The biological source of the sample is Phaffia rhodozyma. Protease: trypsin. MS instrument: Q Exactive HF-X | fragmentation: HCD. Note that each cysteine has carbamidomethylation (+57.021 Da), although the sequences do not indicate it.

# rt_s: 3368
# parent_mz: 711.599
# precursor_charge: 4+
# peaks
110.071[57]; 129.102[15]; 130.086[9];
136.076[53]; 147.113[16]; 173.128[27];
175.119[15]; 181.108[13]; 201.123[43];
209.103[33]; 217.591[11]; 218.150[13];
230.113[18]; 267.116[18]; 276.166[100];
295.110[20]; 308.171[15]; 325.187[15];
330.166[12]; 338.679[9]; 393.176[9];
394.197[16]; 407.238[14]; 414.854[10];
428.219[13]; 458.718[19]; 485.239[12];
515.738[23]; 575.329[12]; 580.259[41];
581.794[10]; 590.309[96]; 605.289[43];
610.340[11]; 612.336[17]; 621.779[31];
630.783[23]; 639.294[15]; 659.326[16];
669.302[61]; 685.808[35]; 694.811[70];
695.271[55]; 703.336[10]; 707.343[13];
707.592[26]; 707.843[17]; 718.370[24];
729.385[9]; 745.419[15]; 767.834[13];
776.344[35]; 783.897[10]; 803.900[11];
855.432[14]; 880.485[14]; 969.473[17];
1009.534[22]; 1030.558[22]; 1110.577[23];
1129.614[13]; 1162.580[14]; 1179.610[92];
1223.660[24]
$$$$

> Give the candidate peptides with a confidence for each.
1. HAVVHDQENETQYIPLNHLGSDQAK - very high, 99%

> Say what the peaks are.
147.113: y1 +K, 218.150: y2 +A, 605.289: y6, 718.370: y7 +L, 855.432: y8 +H, 428.219: y8²⁺, 969.473: y9 +N, 485.239: y9²⁺, 1179.610: y11 +PL, 590.309: y11²⁺, 209.103: b2 +HA, 308.171: b3 +V, 407.238: b4 +V, 659.326: b6 +HD, 330.166: b6²⁺, 394.197: b7²⁺ +Q, 458.718: b8²⁺ +E, 515.738: b9²⁺ +N, 580.259: b10²⁺ +E, 630.783: b11²⁺ +T, 694.811: b12²⁺ +Q, 776.344: b13²⁺ +Y, 129.102: y1-H2O, 130.086: y1-NH3, 201.123: y2-NH3, 1162.580: y11-NH3, 581.794: y11-NH3²⁺, 783.897: y14-NH3²⁺, 621.779: b11-H2O²⁺, 685.808: b12-H2O²⁺, 767.834: b13-NH3²⁺, 181.108: a2, 707.343: precursor-NH3⁴⁺, 230.113: int(TQ), 325.187: int(PLN), 393.176: int(TQY), 575.329: int(PLNHL), 110.071: imm. H, 136.076: imm. Y, 707.592: precursor-NH3⁴⁺+i, 707.843: precursor-NH3⁴⁺+2i

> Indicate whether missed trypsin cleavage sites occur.
Missed sites: 0.